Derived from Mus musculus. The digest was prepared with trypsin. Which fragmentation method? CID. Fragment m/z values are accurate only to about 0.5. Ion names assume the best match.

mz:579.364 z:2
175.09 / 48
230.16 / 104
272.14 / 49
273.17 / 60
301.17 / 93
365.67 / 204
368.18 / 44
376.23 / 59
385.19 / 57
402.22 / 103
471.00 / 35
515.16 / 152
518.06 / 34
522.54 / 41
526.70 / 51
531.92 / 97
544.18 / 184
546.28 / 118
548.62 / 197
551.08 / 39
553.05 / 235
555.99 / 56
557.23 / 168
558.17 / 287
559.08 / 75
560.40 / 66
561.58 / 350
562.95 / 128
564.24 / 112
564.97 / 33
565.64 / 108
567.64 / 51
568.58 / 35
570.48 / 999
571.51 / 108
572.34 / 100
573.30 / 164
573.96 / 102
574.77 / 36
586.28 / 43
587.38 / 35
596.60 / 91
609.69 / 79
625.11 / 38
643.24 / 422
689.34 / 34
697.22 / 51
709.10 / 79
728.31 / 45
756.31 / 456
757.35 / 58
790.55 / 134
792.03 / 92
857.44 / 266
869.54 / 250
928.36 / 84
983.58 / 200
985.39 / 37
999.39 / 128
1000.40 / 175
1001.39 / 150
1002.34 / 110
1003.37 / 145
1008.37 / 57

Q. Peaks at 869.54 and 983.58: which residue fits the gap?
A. The gap amounts to 114.04; the matching residue is asparagine (N) at residue mass 114.04.

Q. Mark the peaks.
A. y1 = 175.09, a1 = 273.17, b1 = 301.17, y3 or b2 = 402.22, b3 or y4 = 515.16, a4 = 544.18, prec-H2O++ = 570.48, y5 = 586.28, y6 = 643.24, a6 = 728.31, y7 = 756.31, y7 M+1 = 757.35, y8 = 857.44, b7 = 869.54, b8 = 983.58

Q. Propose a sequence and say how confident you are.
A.
1) (tmt)-ATLGAILNR	99%

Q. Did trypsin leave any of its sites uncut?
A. No.

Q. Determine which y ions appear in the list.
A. y1, y5, y6, y7 and y8.

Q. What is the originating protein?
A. Hexokinase-1 (Hk1, P17710), residues 444 to 452.

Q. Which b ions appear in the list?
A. b1, b7 and b8.